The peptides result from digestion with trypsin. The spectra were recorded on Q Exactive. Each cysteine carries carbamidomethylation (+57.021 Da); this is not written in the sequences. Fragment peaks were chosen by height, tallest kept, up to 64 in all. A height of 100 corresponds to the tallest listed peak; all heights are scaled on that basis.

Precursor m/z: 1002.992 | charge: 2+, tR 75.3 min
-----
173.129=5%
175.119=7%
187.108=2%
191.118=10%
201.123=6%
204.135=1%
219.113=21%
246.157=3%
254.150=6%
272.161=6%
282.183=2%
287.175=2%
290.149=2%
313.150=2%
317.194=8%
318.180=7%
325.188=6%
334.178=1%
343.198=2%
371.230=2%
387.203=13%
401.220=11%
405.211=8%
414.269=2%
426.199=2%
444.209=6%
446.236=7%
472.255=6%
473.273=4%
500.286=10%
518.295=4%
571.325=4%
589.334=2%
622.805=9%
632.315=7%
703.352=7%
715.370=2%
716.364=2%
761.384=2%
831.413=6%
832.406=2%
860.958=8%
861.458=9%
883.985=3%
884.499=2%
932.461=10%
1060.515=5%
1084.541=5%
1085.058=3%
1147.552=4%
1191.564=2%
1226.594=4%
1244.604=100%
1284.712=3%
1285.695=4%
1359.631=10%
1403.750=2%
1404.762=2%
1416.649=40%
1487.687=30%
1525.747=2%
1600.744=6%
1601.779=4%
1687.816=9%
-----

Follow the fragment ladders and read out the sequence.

Precursor m/z 1002.992 at 2+ works out to 2003.969 Da neutral mass.

We read the y series from the C-terminus, starting from water plus a proton (19.018):
y1 175.119: +156.101 = R
y2 246.157: +71.038 = A
y3 317.194: +71.037 = A
y4 446.236: +129.042 = E
y5 632.315: +186.079 = W
y6 703.352: +71.037 = A
y7 831.413: +128.061 = Q
y8 932.461: +101.048 = T
y9 1060.515: +128.054 = Q
y10 1147.552: +87.037 = S
y11 1244.604: +97.052 = P
y12 1359.631: +115.027 = D
y13 1416.649: +57.018 = G
y14 1487.687: +71.038 = A
y16 1687.816: +200.129 = possibly L/I + S, or T + V
The last y ion falls 317.16 short of MH+, which corresponds to a gap, left open

The b ions, taken from the N-terminus, build up from a proton (1.007):
b2 219.113: +218.106 = possibly A + F
b3 318.180: +99.067 = V
b4 405.211: +87.031 = S
b5 518.295: +113.084 = L/I
b6 589.334: +71.039 = A
b8 761.384: +172.050 = possibly D + G

Result: [gap 218.106]VSLAGDPSQTQAWEAAR, incomplete where a mass is shown. Each L may be isoleucine.

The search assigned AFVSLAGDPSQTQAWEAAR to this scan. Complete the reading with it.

The gap of 218.106 is AF, calculated 218.106.
Whole peptide: calculated 2003.970 Da, measured 2003.969.

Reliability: secure
What each peak is: y1 = 175.119; y2 = 246.157; y3 = 317.194; y4 = 446.236; y5 = 632.315; y6 = 703.352; y7 = 831.413; y8 = 932.461; y9 = 1060.515; y10 = 1147.552; y11 = 1244.604; y11^2 = 622.805; y12 = 1359.631; y13 = 1416.649; y14 = 1487.687; y16 = 1687.816; b2 = 219.113; b3 = 318.180; b4 = 405.211; b5 = 518.295; b6 = 589.334; b8 = 761.384; y11-H2O = 1226.594; b4-H2O = 387.203; b5-H2O = 500.286; b6-H2O = 571.325; a2 = 191.118; int. SL-CO = 173.129; int. VS = 187.108; int. SL = 201.123; int. SLA-H2O = 254.150; int. SLA = 272.161; int. PSQ = 313.150; int. FVS = 334.178; int. VSLA = 371.230